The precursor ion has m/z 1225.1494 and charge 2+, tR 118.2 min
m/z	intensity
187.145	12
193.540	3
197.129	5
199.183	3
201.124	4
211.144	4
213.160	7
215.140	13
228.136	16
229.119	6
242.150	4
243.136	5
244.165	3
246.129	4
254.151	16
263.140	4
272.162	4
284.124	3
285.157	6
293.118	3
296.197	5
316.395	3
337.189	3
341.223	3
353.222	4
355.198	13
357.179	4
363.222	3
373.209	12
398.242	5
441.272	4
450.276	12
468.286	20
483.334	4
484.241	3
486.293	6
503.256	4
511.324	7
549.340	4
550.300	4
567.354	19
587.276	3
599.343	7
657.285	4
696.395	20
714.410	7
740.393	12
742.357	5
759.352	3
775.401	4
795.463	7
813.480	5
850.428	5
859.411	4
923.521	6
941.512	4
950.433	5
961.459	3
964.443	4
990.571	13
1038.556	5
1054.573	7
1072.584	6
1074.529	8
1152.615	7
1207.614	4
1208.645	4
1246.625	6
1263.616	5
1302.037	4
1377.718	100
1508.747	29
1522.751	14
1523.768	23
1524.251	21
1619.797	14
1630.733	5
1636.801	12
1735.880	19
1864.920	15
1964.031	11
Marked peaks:
m/z 740.39: y7
m/z 1038.56: y10
m/z 1152.62: y11
m/z 1377.72: y13
m/z 1508.75: y14
m/z 1636.80: y15
m/z 1735.88: y16
m/z 1864.92: y17
m/z 215.14: b2
m/z 272.16: b3
m/z 373.21: b4
m/z 486.29: b5
m/z 714.41: b7
m/z 813.48: b8
m/z 1072.58: b10
m/z 850.43: y8-H2O
m/z 1263.62: y12-NH3
m/z 1619.80: y15-NH3
m/z 197.13: b2-H2O
m/z 254.15: b3-H2O
m/z 355.20: b4-H2O
m/z 468.29: b5-H2O
m/z 567.35: b6-H2O
m/z 696.40: b7-H2O
m/z 795.46: b8-H2O
m/z 923.52: b9-H2O
m/z 1054.57: b10-H2O
m/z 187.15: a2
m/z 244.17: a3
m/z 201.12: VE-CO internal
m/z 213.16: LV internal
m/z 228.14: VQ internal
m/z 229.12: VE internal
m/z 242.15: IQ internal
m/z 285.16: NGI internal
m/z 357.18: EVQ internal
m/z 441.27: LVEV internal
Shortlist:
1. TIGTLVEVQMPQNGIQHEGITAL, probability 0.99
Elemental formula: C106H177N29O35S | Calculated mass: 2448.2683 Da | Precursor mass error: +6.5 ppm | From protein: Ran GTPase-activating protein 1 (NEMVEDRAFT_v1g218953, A7SXB3) | Organism: Nematostella vectensis

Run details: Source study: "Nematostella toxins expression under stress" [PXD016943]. Biological source: Nematostella vectensis. Three female polyps per tube frozen in liquid nitrogen, lysed in 8 M urea/400 mM ammonium bicarbonate, centrifuged, BCA assay; 10 µg protein analysed by LC-MS/MS on Q Exactive Plus, label-free quantification, technical triplicates. The sample: material: whole polyps (3 females pooled); strain: North Carolina population; treatment: control (20 °C, normal conditions). The proteins underwent trypsin digestion. Peptide fragmentation: HCD.